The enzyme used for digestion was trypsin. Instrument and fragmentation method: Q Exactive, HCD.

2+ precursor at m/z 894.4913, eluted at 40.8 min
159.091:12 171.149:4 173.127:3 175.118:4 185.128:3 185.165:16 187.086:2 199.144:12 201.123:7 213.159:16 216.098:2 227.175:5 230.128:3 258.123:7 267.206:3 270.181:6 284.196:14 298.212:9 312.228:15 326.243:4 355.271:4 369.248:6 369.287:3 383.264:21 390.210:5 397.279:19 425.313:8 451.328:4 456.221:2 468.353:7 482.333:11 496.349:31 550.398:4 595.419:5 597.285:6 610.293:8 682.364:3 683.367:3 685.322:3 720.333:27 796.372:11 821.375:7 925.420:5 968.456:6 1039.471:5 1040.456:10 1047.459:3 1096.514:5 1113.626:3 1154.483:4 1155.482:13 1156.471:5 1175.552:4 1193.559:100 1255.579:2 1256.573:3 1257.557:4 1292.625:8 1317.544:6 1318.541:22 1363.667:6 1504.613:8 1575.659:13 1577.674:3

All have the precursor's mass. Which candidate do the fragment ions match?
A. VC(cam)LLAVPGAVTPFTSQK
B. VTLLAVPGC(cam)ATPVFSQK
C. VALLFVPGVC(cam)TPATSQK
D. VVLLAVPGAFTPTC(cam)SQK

Best fit: D

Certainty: high
Explained peaks: y6 (720.33), y7 (821.38), y8 (968.46), y10 (1096.51), y11 (1193.56), y11++ (597.29), y12 (1292.63), y13 (1363.67), b2 (199.14), b3 (312.23), b4 (425.31), b5 (496.35), b6 (595.42), y11-H2O (1175.55), a2 (171.15), a5 (468.35), internal-LA (185.13), internal-SQ (216.10), internal-LL (227.18), internal-LLA (298.21), internal-VLL (326.24), internal-VLLA (397.28)
Probable second peptide in the scan: VIAWYDNEWGYSQR, charge 2, m/z 893.91; its peaks: y1 (175.12), b2 (213.16), b3 (284.20), y3 (390.21), y5 (610.29), y6 (796.37), y7 (925.42), y9 (1154.48), y10 (1317.54)